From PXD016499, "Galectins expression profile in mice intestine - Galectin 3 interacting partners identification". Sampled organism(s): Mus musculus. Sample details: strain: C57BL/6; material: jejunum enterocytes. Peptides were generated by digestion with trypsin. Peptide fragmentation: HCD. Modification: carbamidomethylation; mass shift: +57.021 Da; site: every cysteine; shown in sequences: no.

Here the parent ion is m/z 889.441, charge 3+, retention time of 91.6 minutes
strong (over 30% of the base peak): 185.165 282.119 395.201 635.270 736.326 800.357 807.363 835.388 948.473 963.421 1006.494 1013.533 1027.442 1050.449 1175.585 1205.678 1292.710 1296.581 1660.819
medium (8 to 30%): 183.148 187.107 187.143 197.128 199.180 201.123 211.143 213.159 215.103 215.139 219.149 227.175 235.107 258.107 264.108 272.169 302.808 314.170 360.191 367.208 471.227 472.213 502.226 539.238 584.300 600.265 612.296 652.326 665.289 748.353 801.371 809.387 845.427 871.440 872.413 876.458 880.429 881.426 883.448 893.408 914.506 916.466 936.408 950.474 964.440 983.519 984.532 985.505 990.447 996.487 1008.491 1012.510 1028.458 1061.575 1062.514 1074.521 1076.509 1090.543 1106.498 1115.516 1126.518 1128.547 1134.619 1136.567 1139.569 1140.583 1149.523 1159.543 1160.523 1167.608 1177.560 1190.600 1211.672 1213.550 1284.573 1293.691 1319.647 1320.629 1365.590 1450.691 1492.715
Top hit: GSHIPENTGIPLMEELISIYCHR
Estimated confidence: 99%
Competing matches: none found
Modifications: only the fixed ones | Cleavages seen: 13 of 22 | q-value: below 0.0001 | Protein match: Acyl-CoA dehydrogenase family member 11 (Acad11, Q80XL6) | Protein positions: 272-294 | Precursor neutral mass: 2665.301 Da | Order not fixed by the main ion series: G1-H3, P5-G9, P11-L12, C21-R23
Assigned peaks:
264.11 b3-H2O
282.12 b3
367.21 a4
395.20 b4
471.23 internal-PLME
472.21 y3
612.30 internal-PENTGI
635.27 y4
748.35 y5
835.39 y6
883.45 precursor-H2O 3+
893.41 b9
916.47 b17 2+
948.47 y7
1006.49 b10
1061.58 y8
1136.57 y19 2+
1190.60 y9
1319.65 y10
1450.69 y11
1660.82 y13